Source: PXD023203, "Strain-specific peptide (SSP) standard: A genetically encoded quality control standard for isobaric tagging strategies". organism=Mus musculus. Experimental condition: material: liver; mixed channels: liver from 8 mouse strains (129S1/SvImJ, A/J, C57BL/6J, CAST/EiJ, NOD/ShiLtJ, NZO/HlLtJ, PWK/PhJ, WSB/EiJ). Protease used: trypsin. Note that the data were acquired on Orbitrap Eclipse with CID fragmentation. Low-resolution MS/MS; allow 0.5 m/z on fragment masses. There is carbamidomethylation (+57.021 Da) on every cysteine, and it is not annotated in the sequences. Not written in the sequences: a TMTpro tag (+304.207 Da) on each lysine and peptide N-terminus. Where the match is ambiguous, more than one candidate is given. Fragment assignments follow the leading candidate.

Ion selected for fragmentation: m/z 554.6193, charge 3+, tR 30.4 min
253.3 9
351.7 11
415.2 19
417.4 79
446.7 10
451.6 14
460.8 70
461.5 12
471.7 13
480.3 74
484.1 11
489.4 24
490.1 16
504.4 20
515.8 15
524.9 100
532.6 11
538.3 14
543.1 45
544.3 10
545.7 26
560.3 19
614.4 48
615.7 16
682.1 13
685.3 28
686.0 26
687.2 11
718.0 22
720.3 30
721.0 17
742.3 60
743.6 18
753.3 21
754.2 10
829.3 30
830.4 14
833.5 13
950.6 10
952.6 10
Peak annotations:
| m/z | ion |
|---|---|
| 543.1 | y5 |
| 614.4 | y6 |
| 685.3 | y7 |
| 742.3 | y8 |
| 829.3 | y9 |
| 415.2 | y9++ |
| 471.7 | y10++ |
| 504.4 | b2 |
| 720.3 | b4 |
| 833.5 | b5 |
| 417.4 | b5++ |
| 460.8 | b6++ |
| 489.4 | b7++ |
| 524.9 | b8++ |
| 560.3 | b9++ |
| 480.3 | b7-H2O++ |
| 515.8 | b8-H2O++ |
| 544.3 | y5 M+1 |
| 830.4 | y9 M+1 |
Proposed peptide: AQSELSGAAD[Dehydrated]EAAR (prob. 35%); else AQSELSGAADE[Dehydrated]AAR (prob. 25%)
The site of the modification is ambiguous.